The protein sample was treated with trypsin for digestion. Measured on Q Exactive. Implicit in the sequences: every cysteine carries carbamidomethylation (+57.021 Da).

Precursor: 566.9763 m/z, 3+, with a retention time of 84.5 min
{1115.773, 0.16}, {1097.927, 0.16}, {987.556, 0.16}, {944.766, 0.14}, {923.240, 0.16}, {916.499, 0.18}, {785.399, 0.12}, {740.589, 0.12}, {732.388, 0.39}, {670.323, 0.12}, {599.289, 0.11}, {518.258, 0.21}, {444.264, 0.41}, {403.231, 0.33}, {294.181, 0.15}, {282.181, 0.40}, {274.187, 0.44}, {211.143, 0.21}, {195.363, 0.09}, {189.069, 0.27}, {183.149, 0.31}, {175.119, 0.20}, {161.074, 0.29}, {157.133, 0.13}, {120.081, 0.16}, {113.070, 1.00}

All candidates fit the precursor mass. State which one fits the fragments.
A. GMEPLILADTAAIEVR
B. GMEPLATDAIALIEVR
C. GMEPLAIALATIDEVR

GMEPLAIALATIDEVR (C). Totals of matched b and y ions: 5 for A, 5 for B and 9 for C.

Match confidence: confident
Assignments: 161.07 a2 | 175.12 y1 | 183.15 int. PL-CO | 189.07 b2 | 211.14 int. PL | 274.19 y2 | 282.18 int. PLA | 403.23 y3 | 518.26 y4 | 599.29 b6 | 732.39 y6 | 916.50 y8 | 987.56 y9